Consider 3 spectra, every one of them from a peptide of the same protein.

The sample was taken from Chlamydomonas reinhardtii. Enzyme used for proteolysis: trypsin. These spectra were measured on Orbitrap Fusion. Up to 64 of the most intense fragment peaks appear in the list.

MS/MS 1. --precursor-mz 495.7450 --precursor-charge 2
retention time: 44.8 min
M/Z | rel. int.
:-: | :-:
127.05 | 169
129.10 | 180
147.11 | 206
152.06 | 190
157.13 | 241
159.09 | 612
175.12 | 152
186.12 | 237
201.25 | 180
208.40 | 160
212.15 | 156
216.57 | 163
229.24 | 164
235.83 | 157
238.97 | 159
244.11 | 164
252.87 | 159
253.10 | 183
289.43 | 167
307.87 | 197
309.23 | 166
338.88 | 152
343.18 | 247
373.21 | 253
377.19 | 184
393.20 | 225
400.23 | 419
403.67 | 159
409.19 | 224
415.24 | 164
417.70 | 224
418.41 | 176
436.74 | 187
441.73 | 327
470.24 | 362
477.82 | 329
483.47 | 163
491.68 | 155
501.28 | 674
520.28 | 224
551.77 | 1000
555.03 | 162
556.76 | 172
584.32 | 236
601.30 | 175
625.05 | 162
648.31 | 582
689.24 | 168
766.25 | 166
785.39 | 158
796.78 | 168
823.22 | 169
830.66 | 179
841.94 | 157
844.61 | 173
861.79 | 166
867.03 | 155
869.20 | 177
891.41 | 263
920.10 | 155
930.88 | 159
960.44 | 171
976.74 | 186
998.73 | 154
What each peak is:
175.12: y1 +R
400.23: y4 +GPA
501.28: y5 +T
648.31: y6 +M[Oxidation]
417.70: y7++ +W
891.41: y8 +G
343.18: b3 +VGW
584.32: y6-CH4SO
409.19: y7-NH3++
129.10: a2
159.09: Imm-W
Assignment: VGWM[Oxidation]TGPAR (0.99)

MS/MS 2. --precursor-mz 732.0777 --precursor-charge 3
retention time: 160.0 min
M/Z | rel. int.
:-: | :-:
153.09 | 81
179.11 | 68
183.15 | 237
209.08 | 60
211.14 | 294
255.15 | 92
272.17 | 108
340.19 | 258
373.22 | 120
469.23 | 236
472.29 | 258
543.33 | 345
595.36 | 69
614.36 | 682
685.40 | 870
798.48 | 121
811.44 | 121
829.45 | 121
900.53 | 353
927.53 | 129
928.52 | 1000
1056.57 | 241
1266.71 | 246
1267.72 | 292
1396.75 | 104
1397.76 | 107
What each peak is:
272.17: y2 +PR
373.22: y3 +T
472.29: y4 +V
543.33: y5 +A
614.36: y6 +A
685.40: y7 +A
798.48: y8 +L
927.53: y9 +E
1056.57: y10 +E
1266.71: y12 +PL
595.36: b5
829.45: b7 +FS
928.52: b8 +V
1267.72: b11 +PLE
1396.75: b12 +E
255.15: y2-NH3
811.44: b7-H2O
900.53: a8
183.15: int(LP-CO)
211.14: int(LP)
340.19: int(PLE)
469.23: int(PLEE)
1397.76: b12 iso1
Assignment: LRLPDFSVPLEELAAAVTPR (0.99)

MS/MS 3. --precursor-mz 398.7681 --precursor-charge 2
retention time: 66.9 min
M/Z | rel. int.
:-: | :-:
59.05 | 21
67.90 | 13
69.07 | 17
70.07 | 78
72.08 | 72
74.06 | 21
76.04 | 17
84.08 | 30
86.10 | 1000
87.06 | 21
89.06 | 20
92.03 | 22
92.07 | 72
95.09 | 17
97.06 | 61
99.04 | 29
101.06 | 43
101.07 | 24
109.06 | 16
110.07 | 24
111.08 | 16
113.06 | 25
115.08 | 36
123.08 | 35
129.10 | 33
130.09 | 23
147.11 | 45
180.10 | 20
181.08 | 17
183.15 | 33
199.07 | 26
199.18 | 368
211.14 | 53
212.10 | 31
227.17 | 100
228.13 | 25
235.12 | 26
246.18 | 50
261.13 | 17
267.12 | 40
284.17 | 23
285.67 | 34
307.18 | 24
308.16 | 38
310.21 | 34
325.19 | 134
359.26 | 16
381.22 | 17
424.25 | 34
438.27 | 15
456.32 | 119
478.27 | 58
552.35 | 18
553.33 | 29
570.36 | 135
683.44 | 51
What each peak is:
147.11: y1 +K
246.18: y2 +V
359.26: y3 +I
456.32: y4 +P
570.36: y5 +N
683.44: y6 +L
227.17: b2 +LL
438.27: b4 +NP
129.10: y1-H2O
130.09: y1-NH3
553.33: y5-NH3
199.18: a2
183.15: int(PI-CO)
211.14: int(PI)
212.10: int(NP)
228.13: int(LN)
310.21: int(PIV)
325.19: int(LNP)
424.25: int(NPIV)
70.07: Imm-P
72.08: Imm-V
84.08: Imm-K-NH3
86.10: Imm-L/I
87.06: Imm-N
Assignment: LLNPIVK (0.99)

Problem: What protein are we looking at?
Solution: Aminotransferase class I/classII large domain-containing protein (CHLRE_01g034050v5, A0A2K3E6X1).

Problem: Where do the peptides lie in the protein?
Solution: LRLPDFSVPLEELAAAVTPR (155-174), VGWMTGPAR (256-264), LLNPIVK (265-271).

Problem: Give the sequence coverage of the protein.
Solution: Sequence coverage: 36/410 residues, 9%.